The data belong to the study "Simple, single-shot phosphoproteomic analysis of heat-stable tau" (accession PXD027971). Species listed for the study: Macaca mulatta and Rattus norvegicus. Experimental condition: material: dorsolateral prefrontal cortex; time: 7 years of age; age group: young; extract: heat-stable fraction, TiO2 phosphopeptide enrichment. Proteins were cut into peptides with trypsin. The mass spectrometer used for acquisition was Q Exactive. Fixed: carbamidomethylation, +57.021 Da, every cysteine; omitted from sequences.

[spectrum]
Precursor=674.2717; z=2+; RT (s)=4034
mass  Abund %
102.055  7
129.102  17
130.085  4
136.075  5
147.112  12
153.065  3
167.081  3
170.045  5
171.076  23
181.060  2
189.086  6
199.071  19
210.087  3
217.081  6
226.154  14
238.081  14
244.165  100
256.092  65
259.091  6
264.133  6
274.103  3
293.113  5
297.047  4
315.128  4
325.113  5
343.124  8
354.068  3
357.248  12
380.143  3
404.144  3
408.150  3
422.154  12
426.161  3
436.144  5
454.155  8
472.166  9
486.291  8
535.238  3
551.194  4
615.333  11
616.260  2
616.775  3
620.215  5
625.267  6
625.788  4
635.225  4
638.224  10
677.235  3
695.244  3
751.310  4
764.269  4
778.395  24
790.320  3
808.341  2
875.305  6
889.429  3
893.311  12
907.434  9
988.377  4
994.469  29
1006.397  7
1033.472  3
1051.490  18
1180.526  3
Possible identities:
- S[Phospho]EGSEYEEIPK	0.50
- S[Phospho]EGSEYEELPK	0.50
Neutral mass: 1346.529 Da
Identified fragments for the first candidate:
147.112 → y1
244.165 → y2
357.248 → y3
486.291 → y4
615.333 → y5
778.395 → y6
907.434 → y7
994.469 → y8
1051.490 → y9
1180.526 → y10
297.047 → b2
354.068 → b3
129.102 → y1-H2O
130.085 → y1-NH3
226.154 → y2-H2O
889.429 → y7-H2O
1033.472 → y9-H2O
199.071 → b2-H3PO4
256.092 → b3-H3PO4
343.124 → b4-H3PO4
472.166 → b5-H3PO4
635.225 → b6-H3PO4
764.269 → b7-H3PO4
893.311 → b8-H3PO4
1006.397 → b9-H3PO4
189.086 → SE-CO internal
217.081 → SE internal
259.091 → EE internal
274.103 → EGS internal
293.113 → EY internal
380.143 → SEY internal
404.144 → EYE-H2O internal
422.154 → EYE internal
535.238 → YEEI internal
551.194 → EYEE internal
102.055 → immonium E
136.075 → immonium Y